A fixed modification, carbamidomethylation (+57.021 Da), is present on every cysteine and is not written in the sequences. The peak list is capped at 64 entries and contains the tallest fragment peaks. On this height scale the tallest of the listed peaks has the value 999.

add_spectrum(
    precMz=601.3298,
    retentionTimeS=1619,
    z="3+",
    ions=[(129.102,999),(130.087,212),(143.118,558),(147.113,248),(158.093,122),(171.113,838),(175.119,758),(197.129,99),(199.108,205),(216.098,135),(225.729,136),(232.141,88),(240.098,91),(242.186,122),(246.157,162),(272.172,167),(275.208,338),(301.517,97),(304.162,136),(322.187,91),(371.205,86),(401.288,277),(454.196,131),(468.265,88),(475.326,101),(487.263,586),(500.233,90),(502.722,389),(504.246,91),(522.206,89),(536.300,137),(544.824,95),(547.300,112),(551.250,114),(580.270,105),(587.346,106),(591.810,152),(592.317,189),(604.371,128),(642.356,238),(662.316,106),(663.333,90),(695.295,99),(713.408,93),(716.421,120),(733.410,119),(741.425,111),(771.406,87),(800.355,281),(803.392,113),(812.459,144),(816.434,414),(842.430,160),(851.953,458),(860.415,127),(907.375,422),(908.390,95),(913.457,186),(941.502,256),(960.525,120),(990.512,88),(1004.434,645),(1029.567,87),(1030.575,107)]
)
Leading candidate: VAVDRTVAEQEESIKK (prob. 0.99)
PTMs: none
Chemical formula: C76H132N22O28
Error: +5.2 ppm
Intensity explained: 41%
Order not fixed by the main ion series: V3-T6, S13-I14
Identified fragments: 147.113 (y1), 275.208 (y2), 475.326 (y4), 604.371 (y5), 733.410 (y6), 990.512 (y8), 816.434 (y14 2+), 851.953 (y15 2+), 171.113 (b2), 642.356 (b6), 741.425 (b7), 812.459 (b8), 941.502 (b9), 129.102 (y1-H2O), 130.087 (y1-NH3), 587.346 (y5-NH3), 143.118 (a2), 242.186 (a3), 371.205 (internal VDR)

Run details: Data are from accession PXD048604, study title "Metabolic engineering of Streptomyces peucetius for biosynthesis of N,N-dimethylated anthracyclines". Origin (species): Streptomyces peucetius subsp. caesius. The protease here was trypsin. The measurements used Q Exactive HF as the mass spectrometer and HCD for fragmentation.